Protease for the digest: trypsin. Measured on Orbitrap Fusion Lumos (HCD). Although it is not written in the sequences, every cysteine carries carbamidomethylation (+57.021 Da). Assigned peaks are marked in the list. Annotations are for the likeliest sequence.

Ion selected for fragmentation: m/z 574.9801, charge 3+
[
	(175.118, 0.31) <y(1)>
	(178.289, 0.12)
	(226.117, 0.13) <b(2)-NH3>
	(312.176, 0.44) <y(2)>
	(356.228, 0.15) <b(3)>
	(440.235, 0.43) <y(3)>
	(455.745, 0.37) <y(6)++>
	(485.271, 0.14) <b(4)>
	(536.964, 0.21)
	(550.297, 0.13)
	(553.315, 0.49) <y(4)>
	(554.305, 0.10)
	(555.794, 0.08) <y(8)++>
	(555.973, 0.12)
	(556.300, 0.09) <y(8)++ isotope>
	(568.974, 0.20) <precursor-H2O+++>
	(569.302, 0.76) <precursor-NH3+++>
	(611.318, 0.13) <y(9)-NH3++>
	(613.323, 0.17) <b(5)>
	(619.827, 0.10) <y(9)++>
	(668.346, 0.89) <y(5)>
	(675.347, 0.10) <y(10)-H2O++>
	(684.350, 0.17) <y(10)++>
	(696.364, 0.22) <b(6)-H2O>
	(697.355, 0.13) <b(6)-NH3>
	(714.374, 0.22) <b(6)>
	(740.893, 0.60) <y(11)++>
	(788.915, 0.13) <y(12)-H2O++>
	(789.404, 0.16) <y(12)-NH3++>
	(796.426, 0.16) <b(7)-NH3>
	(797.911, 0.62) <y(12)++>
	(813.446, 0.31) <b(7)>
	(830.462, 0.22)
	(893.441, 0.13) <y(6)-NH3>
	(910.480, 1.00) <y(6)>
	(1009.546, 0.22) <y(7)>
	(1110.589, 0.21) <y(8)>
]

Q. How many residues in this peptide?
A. The peptide has 13 residues.

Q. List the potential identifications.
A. KNLEQTVK(gg)DLQHR
Confidence in the match: 0.99

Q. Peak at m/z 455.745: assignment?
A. The peak at m/z 455.745 is the ion y(6)++, which here means the last 6 residues (KDLQHR), charge 2+.

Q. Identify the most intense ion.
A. What appears at m/z 910.480 is y(6), namely the last 6 residues (KDLQHR), charge 1+.

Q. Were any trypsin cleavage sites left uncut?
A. 1 skipped, after K1.